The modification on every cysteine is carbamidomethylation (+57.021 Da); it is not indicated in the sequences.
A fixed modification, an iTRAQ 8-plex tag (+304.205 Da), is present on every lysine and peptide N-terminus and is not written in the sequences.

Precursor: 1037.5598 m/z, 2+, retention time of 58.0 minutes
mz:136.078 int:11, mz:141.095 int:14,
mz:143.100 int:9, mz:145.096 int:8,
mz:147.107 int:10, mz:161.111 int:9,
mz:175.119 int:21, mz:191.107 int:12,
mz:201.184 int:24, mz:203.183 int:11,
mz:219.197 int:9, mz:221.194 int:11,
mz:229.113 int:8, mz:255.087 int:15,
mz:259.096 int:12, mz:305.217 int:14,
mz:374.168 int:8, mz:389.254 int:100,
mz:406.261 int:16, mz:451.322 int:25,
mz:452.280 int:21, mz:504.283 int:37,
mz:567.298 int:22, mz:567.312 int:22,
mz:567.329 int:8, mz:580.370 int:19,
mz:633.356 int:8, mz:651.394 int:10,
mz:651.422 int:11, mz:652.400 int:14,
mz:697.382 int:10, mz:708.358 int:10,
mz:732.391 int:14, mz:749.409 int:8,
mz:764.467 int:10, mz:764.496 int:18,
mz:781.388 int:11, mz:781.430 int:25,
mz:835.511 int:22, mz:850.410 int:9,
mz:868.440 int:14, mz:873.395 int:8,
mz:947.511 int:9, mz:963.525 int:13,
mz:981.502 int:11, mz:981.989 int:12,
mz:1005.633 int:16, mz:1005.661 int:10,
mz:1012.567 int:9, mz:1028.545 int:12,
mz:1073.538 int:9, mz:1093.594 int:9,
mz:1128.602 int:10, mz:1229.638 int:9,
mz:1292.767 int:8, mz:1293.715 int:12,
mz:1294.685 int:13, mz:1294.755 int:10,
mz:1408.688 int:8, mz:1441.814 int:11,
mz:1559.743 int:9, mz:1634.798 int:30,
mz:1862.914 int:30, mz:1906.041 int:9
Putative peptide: FDVDSLFTLVEN(deam)TLR (0.99)
Mods: deamidation on N12
Calculated monoisotopic mass: 2073.0937 Da
Explained intensity: 32%
Precursor neutral mass: 2073.105 Da
Residues the ladder does not order: V3-D4, T13-L14
Fragment assignments:
mz:136.078 int:11 "?", mz:141.095 int:14 "?",
mz:143.100 int:9 "?", mz:145.096 int:8 "?",
mz:147.107 int:10 "?", mz:161.111 int:9 "?",
mz:175.119 int:21 "y1", mz:191.107 int:12 "?",
mz:201.184 int:24 "?", mz:203.183 int:11 "?",
mz:219.197 int:9 "?", mz:221.194 int:11 "?",
mz:229.113 int:8 "?", mz:255.087 int:15 "?",
mz:259.096 int:12 "?", mz:305.217 int:14 "?",
mz:374.168 int:8 "?", mz:389.254 int:100 "y3",
mz:406.261 int:16 "?", mz:451.322 int:25 "?",
mz:452.280 int:21 "b1", mz:504.283 int:37 "y4",
mz:567.298 int:22 "?", mz:567.312 int:22 "b2",
mz:567.329 int:8 "?", mz:580.370 int:19 "?",
mz:633.356 int:8 "?", mz:651.394 int:10 "?",
mz:651.422 int:11 "?", mz:652.400 int:14 "?",
mz:697.382 int:10 "?", mz:708.358 int:10 "?",
mz:732.391 int:14 "y6", mz:749.409 int:8 "?",
mz:764.467 int:10 "?", mz:764.496 int:18 "?",
mz:781.388 int:11 "?", mz:781.430 int:25 "?",
mz:835.511 int:22 "?", mz:850.410 int:9 "?",
mz:868.440 int:14 "b5", mz:873.395 int:8 "?",
mz:947.511 int:9 "?", mz:963.525 int:13 "b6-H2O",
mz:981.502 int:11 "?", mz:981.989 int:12 "?",
mz:1005.633 int:16 "?", mz:1005.661 int:10 "?",
mz:1012.567 int:9 "?", mz:1028.545 int:12 "parent-H2O++",
mz:1073.538 int:9 "?", mz:1093.594 int:9 "y9",
mz:1128.602 int:10 "b7", mz:1229.638 int:9 "b8",
mz:1292.767 int:8 "?", mz:1293.715 int:12 "y11",
mz:1294.685 int:13 "?", mz:1294.755 int:10 "?",
mz:1408.688 int:8 "?", mz:1441.814 int:11 "b10",
mz:1559.743 int:9 "?", mz:1634.798 int:30 "?",
mz:1862.914 int:30 "?", mz:1906.041 int:9 "?"

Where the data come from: Sample origin: Arachis hypogaea. Cleaved with trypsin. The data come from TripleTOF 5600.